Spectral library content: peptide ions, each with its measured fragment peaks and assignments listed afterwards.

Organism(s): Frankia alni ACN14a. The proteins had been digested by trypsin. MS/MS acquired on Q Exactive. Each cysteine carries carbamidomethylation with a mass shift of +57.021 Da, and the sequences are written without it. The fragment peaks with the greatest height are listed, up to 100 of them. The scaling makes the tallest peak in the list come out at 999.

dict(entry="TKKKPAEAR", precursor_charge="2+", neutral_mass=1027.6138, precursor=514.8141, peaks=[(84.081, 74, "imm K-NH3"), (100.405, 53), (110.043, 57), (129.103, 999), (212.137, 68, "b2-H2O"), (216.529, 97), (230.150, 312, "b2"), (246.157, 299, "y2"), (257.198, 100, "internal-KK"), (298.415, 67), (400.240, 154, "y7(2+)"), (432.535, 58), (543.291, 823, "y5"), (671.380, 349, "y6"), (799.483, 433, "y7")])
How sure: 0.99

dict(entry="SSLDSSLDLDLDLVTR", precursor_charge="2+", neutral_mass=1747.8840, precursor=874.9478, peaks=[(129.066, 60), (129.103, 46), (130.065, 47), (136.076, 76), (147.077, 161, "a2"), (155.081, 45), (157.061, 72, "b2-H2O"), (159.091, 145), (169.097, 81), (173.129, 129, "internal-SL-CO"), (175.071, 370, "b2"), (175.119, 318, "y1"), (183.113, 55, "internal-SL-H2O"), (183.149, 87), (187.107, 49), (187.144, 51), (199.181, 81), (201.124, 191, "internal-SL"), (203.066, 115, "internal-DS"), (211.144, 60), (215.102, 46), (215.139, 98), (227.103, 95), (227.175, 107), (229.118, 214, "internal-LD"), (242.150, 46), (243.134, 87), (244.092, 47), (259.140, 48, "y2-NH3"), (270.145, 438, "b3-H2O"), (272.087, 112, "internal-DSS-H2O"), (276.167, 279, "y2"), (288.157, 89, "b3"), (290.096, 50, "internal-DSS"), (298.140, 124, "internal-SLD-H2O"), (316.150, 285, "internal-SLD"), (326.171, 58), (339.166, 53), (340.150, 50), (343.206, 51), (344.144, 48, "internal-DLD"), (357.176, 88), (359.120, 62), (367.162, 97), (375.236, 177, "y3"), (385.172, 230, "b4-H2O"), (403.182, 319, "b4"), (426.197, 45), (427.181, 64), (444.210, 53), (454.191, 105), (457.228, 51, "internal-LDLD"), (472.200, 95, "b5-H2O"), (487.266, 45), (488.321, 501, "y4"), (490.213, 88, "b5"), (500.193, 45), (523.213, 67), (541.222, 100), (559.234, 74, "b6-H2O"), (561.288, 208), (577.250, 47, "b6"), (588.315, 49), (603.349, 226, "y5"), (610.313, 48), (613.286, 52), (631.291, 52), (654.310, 47), (672.321, 60, "b7-H2O"), (716.431, 519, "y6"), (733.367, 55), (767.358, 48), (771.424, 49), (777.409, 68), (828.446, 93), (828.927, 105), (831.458, 598, "y7"), (836.415, 48), (894.437, 54), (944.542, 543, "y8"), (950.467, 68), (954.499, 47), (984.534, 56), (1010.604, 440), (1059.569, 999, "y9"), (1069.533, 51), (1123.689, 48), (1172.654, 513, "y10"), (1184.564, 66), (1194.725, 68), (1252.643, 46), (1255.596, 96), (1259.686, 457, "y11"), (1310.696, 46), (1323.763, 47), (1346.718, 422, "y12"), (1443.739, 44, "y13-H2O"), (1444.730, 56, "y13-NH3"), (1461.745, 317, "y13"), (1465.738, 44)])
How sure: 0.99

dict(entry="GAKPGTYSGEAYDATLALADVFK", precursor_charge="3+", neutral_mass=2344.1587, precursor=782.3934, peaks=[(173.093, 44, "internal-AT"), (175.119, 37), (185.128, 122, "internal-LA"), (187.071, 92, "internal-GE"), (187.144, 108, "internal-TL-CO"), (197.128, 34, "y3(2+)"), (200.140, 81, "internal-AK"), (201.087, 50, "internal-EA"), (207.113, 83, "internal-AY-CO"), (215.139, 70, "internal-TL"), (235.107, 49, "internal-AY"), (251.103, 43, "internal-YS"), (256.129, 53, "internal-PGT"), (257.161, 62, "b3"), (258.109, 56, "internal-GEA"), (270.109, 109, "internal-DAT-H2O"), (274.102, 42, "internal-SGE"), (276.170, 44, "y2-H2O"), (279.098, 139, "internal-YD"), (286.139, 72, "internal-ADV"), (286.176, 58, "internal-ATL"), (288.119, 51, "internal-DAT"), (294.181, 352, "y2"), (300.155, 99, "internal-LAD"), (345.141, 44, "internal-SGEA"), (350.135, 124, "internal-AYD"), (357.171, 39), (371.189, 114), (383.192, 44), (391.196, 35), (393.249, 191, "y3"), (399.220, 63), (401.188, 36), (419.194, 65, "internal-PGTY"), (433.162, 46), (442.269, 50), (470.259, 97), (472.240, 38), (506.225, 50, "internal-PGTYS"), (508.278, 237, "y4"), (512.285, 47, "b6"), (579.315, 395, "y5"), (585.336, 47), (612.831, 46), (613.330, 98), (617.325, 42), (649.285, 48, "b13(2+)"), (657.344, 37, "b7-H2O"), (674.273, 50), (675.356, 62, "b7"), (691.330, 39), (692.284, 121), (692.397, 540, "y6"), (735.334, 35, "b15(2+)"), (745.301, 58), (762.377, 50, "b8"), (763.440, 999, "y7"), (800.942, 44), (801.422, 37), (819.400, 68, "b9"), (820.384, 97), (851.475, 51), (873.414, 39), (876.520, 455, "y8"), (891.412, 107), (908.388, 34), (915.001, 42), (915.501, 83), (926.392, 68), (930.431, 48, "b10-H2O"), (948.442, 241, "b10"), (977.568, 343, "y9"), (979.560, 52), (980.016, 63), (991.478, 35), (1001.463, 60, "b11-H2O"), (1015.532, 37), (1019.476, 319, "b11"), (1023.404, 42), (1030.586, 36, "y10-H2O"), (1031.574, 34, "y10-NH3"), (1036.489, 36, "y20-NH3(2+)"), (1041.416, 153), (1048.604, 167, "y10"), (1054.477, 37), (1080.560, 39), (1145.620, 52, "y11-H2O"), (1146.609, 37, "y11-NH3"), (1163.633, 223, "y11"), (1169.506, 52), (1182.545, 63, "b12"), (1183.532, 40), (1195.491, 71), (1225.651, 38), (1240.535, 34), (1297.565, 76, "b13"), (1326.701, 64, "y12"), (1368.620, 45, "b14"), (1451.644, 64, "b15-H2O"), (1469.660, 36, "b15")])
How sure: 0.99

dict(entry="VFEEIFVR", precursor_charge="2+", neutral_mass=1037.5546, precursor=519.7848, peaks=[(72.082, 436, "imm V"), (73.048, 55), (74.061, 19), (84.045, 36, "imm E-H2O"), (84.081, 17), (86.097, 519, "imm L/I"), (91.058, 78), (101.071, 30), (102.055, 45, "imm E"), (110.072, 175), (115.087, 20), (120.081, 580, "imm F"), (129.102, 29), (130.065, 27), (130.086, 10), (136.076, 206), (143.118, 75), (147.077, 19), (147.113, 19), (149.045, 154), (150.045, 16), (157.133, 45), (158.093, 20, "y1-NH3"), (159.092, 25), (167.056, 346), (168.056, 34), (169.097, 23), (171.113, 71), (173.129, 79), (175.119, 211, "y1"), (183.150, 32), (185.129, 24), (185.165, 17), (189.087, 16), (197.128, 17), (199.181, 31), (201.123, 31), (211.146, 37), (215.139, 16), (217.133, 23), (219.149, 440, "a2"), (221.085, 26), (223.064, 51), (225.042, 34), (225.099, 10), (227.175, 25), (233.165, 17), (239.095, 88), (242.150, 21), (245.129, 23), (247.144, 124, "b2"), (249.123, 53, "internal-FE-CO"), (249.160, 27), (251.151, 19), (257.161, 20, "y2-NH3"), (259.091, 31, "internal-EE"), (274.186, 34, "y2"), (277.118, 54, "internal-FE"), (281.051, 114), (283.145, 60), (299.062, 999), (344.977, 199), (355.071, 21), (359.029, 128), (372.179, 10, "internal-EEI"), (373.190, 23), (376.186, 20, "b3"), (390.066, 32), (395.202, 29), (404.230, 26, "y3-NH3"), (406.162, 19, "internal-FEE"), (415.037, 132), (421.257, 82, "y3"), (448.235, 17), (474.268, 19), (534.341, 117, "y4"), (597.262, 21), (645.371, 23, "y5-H2O"), (660.307, 33), (663.382, 169, "y5"), (673.404, 39), (694.906, 28), (698.315, 24), (726.406, 16), (730.425, 24), (774.419, 49, "y6-H2O"), (786.481, 16), (792.425, 366, "y6"), (794.418, 14), (939.494, 84, "y7")])
How sure: 0.99

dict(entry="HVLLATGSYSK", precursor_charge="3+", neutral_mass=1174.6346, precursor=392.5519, peaks=[(84.045, 93), (84.081, 405, "imm K-NH3"), (86.097, 900, "imm L/I"), (100.076, 26), (101.071, 86), (110.072, 980, "imm H"), (113.071, 36), (115.087, 27), (120.081, 36), (127.087, 35), (129.066, 25), (129.102, 520, "y1-H2O"), (130.086, 285, "y1-NH3"), (131.081, 64, "internal-TG-CO"), (136.076, 883, "imm Y"), (136.088, 37), (138.066, 64), (141.066, 26, "internal-TG-H2O"), (143.081, 34), (143.118, 65), (145.061, 36, "internal-GS"), (145.097, 25, "internal-AT-CO"), (147.113, 366, "y1"), (149.011, 29), (149.023, 411), (155.081, 61, "internal-AT-H2O"), (159.076, 87, "internal-TG"), (164.118, 95), (167.033, 87), (169.133, 63), (173.092, 37, "internal-AT"), (175.118, 101), (185.164, 75, "internal-VL-CO"), (197.128, 32), (198.124, 31), (199.107, 25, "y3(2+)"), (199.180, 29), (209.104, 34), (209.140, 614, "a2"), (213.159, 81, "internal-VL"), (215.951, 36), (216.134, 155, "y2-H2O"), (223.108, 138, "internal-SY-CO"), (228.098, 26, "internal-TGS-H2O"), (233.093, 27, "internal-SY-H2O"), (234.145, 702, "y2"), (237.135, 805, "b2"), (244.128, 37), (246.109, 41, "internal-TGS"), (251.102, 111, "internal-SY"), (262.126, 23, "y5-H2O(2+)"), (268.166, 24), (275.137, 32), (284.143, 61), (290.115, 81), (295.194, 63), (309.190, 34, "b6-H2O(2+)"), (312.653, 92, "y6-H2O(2+)"), (320.123, 22), (321.657, 38, "y6(2+)"), (322.189, 28), (323.706, 276), (332.208, 886, "b3-H2O"), (337.704, 134, "b7-H2O(2+)"), (348.172, 30, "y7-H2O(2+)"), (350.219, 999, "b3"), (363.168, 24), (372.211, 27), (379.197, 39, "y3-H2O"), (380.542, 76), (381.219, 30, "b8-H2O(2+)"), (386.548, 153, "prec-H2O(3+)"), (395.159, 36, "internal-GSYS"), (397.209, 292, "y3"), (421.253, 83), (425.192, 29), (434.199, 26), (435.314, 160), (439.748, 23), (442.275, 82), (463.304, 803, "b4"), (466.232, 23, "y4-H2O"), (484.241, 288, "y4"), (506.345, 91, "a5"), (514.255, 35), (523.250, 90, "y5-H2O"), (534.340, 314, "b5"), (541.262, 674, "y5"), (581.254, 25), (624.299, 64, "y6-H2O"), (642.310, 290, "y6"), (652.292, 92), (674.398, 22, "b7-H2O"), (695.337, 190, "y7-H2O"), (713.343, 65, "y7"), (730.329, 26), (743.420, 29), (761.434, 124, "b8-H2O"), (808.421, 36, "y8-H2O"), (867.385, 37)])
How sure: 0.99